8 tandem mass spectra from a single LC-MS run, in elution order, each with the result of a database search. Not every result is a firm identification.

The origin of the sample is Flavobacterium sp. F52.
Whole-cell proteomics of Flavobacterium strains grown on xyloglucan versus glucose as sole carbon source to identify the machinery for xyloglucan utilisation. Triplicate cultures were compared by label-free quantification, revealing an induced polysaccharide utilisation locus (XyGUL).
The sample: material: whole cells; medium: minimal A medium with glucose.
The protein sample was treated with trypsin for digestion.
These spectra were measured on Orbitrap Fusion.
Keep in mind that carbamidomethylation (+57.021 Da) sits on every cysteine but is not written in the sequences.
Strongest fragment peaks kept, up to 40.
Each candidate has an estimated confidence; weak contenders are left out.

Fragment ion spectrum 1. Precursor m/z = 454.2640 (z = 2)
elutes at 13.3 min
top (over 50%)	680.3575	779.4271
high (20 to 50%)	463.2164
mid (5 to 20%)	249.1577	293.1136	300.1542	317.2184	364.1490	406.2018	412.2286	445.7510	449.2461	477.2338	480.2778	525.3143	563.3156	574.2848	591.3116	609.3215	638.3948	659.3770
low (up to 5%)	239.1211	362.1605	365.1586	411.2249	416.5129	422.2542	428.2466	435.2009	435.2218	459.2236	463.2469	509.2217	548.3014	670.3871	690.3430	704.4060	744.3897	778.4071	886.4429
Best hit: KVAEYIGK
Confidence in the match: secure, 99%
Molecular formula: C42H70N10O12 | Error: -4.4 ppm | Backbone bonds with an ion: 6 of 7 | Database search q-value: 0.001 | Protein match: Ribonuclease R (rnr, A0AAC9D122)
Peak assignments: 317.22 (y3+) | 480.28 (y4+) | 609.32 (y5+) | 680.36 (y6+) | 779.43 (y7+) | 428.25 (b4+) | 591.31 (b5+) | 704.41 (b6+) | 463.25 (y4-NH3+) | 411.22 (b4-NH3+) | 574.28 (b5-NH3+) | 744.39 (b7-NH3+) | 563.32 (a5+) | 445.75 (p-NH3++) | 293.11 (int EY) | 300.15 (int VAE) | 364.15 (int AEY) | 463.22 (int VAEY) | 477.23 (int AEYI)

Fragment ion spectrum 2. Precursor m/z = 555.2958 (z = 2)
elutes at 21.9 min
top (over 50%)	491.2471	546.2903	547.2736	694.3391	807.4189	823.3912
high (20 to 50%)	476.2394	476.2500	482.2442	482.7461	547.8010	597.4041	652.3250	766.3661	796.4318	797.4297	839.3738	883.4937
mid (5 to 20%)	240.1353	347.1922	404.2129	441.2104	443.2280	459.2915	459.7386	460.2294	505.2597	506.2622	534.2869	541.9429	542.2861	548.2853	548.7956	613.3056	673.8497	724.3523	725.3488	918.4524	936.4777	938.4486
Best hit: unassigned

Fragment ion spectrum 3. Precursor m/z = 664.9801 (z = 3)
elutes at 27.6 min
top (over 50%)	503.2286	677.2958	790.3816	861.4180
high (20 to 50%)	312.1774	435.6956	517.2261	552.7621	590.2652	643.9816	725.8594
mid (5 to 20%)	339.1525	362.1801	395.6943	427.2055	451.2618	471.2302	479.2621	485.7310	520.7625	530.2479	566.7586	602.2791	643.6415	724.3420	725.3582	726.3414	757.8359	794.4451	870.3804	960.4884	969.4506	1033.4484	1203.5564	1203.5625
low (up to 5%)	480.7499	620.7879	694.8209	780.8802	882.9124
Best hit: VEIHPM[Oxidation]M[Oxidation]YVALSYDHR
Confidence in the match: secure, 99%
Molecular formula: C88H133N23O26S2 | Error: -2.4 ppm | Backbone bonds with an ion: 11 of 15 | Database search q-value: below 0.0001
Peak assignments: 312.18 (y2+) | 427.21 (y3+) | 590.27 (y4+) | 677.30 (y5+) | 339.15 (y5++) | 790.38 (y6+) | 395.69 (y6++) | 861.42 (y7+) | 960.49 (y8+) | 480.75 (y8++) | 757.84 (y12++) | 882.91 (y14++) | 479.26 (b4+) | 362.18 (b6++) | 870.38 (b7+) | 435.70 (b7++) | 1033.45 (b8+) | 517.23 (b8++) | 566.76 (b9++) | 1203.56 (b10+) | 602.28 (b10++) | 969.45 (b8-CH4SO+) | 451.26 (a4+)

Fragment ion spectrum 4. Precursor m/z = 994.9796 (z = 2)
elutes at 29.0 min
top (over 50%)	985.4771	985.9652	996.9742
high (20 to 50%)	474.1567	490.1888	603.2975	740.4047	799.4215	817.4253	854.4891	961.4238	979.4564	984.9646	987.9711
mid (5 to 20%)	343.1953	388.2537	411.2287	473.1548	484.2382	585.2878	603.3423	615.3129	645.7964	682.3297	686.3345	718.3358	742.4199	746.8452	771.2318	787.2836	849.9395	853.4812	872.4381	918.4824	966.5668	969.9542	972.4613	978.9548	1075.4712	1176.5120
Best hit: no confident match
Several fragments fit a peptide of similar m/z: EDNNQADYAIIHNTLQK (2+), giving 388.25 (y3+) | 603.34 (y5+) | 740.40 (y6+) | 787.28 (b7+) | 966.57 (y8+)

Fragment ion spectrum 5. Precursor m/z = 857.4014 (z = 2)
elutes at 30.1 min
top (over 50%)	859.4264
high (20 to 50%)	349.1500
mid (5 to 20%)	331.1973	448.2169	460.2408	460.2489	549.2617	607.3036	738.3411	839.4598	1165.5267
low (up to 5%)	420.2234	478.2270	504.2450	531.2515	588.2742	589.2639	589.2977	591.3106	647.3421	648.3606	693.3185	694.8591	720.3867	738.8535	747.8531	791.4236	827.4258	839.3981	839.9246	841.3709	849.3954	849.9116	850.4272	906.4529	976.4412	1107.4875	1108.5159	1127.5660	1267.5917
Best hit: GYQVTGSDDAIFEPSK
Confidence in the match: secure, 99%
Molecular formula: C75H112N18O28 | Error: -0.6 ppm | Backbone bonds with an ion: 11 of 15 | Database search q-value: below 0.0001
Peak assignments: 331.20 (y3+) | 460.24 (y4+) | 607.30 (y5+) | 720.39 (y6+) | 791.42 (y7+) | 906.45 (y8+) | 1108.52 (y10+) | 1165.53 (y11+) | 349.15 (b3+) | 448.22 (b4+) | 549.26 (b5+) | 693.32 (b7+) | 1107.49 (b11+) | 589.30 (y5-H2O+) | 738.34 (y14-H2O++) | 738.85 (y14-NH3++) | 531.25 (b5-H2O+) | 588.27 (b6-H2O+) | 589.26 (b6-NH3+) | 420.22 (a4+)

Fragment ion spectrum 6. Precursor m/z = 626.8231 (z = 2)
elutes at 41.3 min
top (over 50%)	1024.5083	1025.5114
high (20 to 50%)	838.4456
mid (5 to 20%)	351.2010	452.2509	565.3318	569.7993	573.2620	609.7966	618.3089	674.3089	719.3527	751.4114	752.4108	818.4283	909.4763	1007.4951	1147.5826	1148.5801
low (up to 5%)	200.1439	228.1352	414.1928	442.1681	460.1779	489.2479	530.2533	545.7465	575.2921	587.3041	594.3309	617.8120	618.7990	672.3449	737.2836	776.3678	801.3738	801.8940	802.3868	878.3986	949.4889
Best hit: unidentified
Several fragments fit a peptide of similar m/z: NIDASWLTFGK (2+), giving 228.14 (b2+) | 351.20 (y3+) | 452.25 (y4+) | 565.33 (y5+) | 751.41 (y6+) | 838.45 (y7+) | 1024.51 (y9+)

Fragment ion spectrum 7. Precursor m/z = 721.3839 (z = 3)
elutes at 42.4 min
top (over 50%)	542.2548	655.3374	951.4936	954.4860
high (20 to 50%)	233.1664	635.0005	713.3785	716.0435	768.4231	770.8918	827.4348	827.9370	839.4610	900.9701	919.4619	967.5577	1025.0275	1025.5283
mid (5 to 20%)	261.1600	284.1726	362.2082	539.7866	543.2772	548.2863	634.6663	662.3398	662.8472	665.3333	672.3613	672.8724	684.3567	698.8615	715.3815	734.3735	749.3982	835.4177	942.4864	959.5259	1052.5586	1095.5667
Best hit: no peptide assigned

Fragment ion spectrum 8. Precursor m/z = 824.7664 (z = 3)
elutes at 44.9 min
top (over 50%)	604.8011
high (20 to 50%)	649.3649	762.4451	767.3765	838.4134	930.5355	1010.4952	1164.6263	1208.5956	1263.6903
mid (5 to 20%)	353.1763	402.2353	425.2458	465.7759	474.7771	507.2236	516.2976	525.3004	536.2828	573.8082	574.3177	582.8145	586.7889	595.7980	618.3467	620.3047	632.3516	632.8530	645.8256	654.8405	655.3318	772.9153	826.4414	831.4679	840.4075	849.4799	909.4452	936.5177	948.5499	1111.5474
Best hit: unidentified
Several fragments fit a peptide of similar m/z: DIIGHILSVTDVPTTAAFLDNMK (3+), giving 507.22 (y4+) | 536.28 (b5+) | 620.30 (y5+) | 649.36 (b6+) | 767.38 (y6+) | 838.41 (y7+) | 849.48 (b8+) | 909.45 (y8+) | 948.55 (b9+) | 1010.50 (y9+) | 1111.55 (y10+) | 1164.63 (b11+) | 1208.60 (y11+) | 1263.69 (b12+)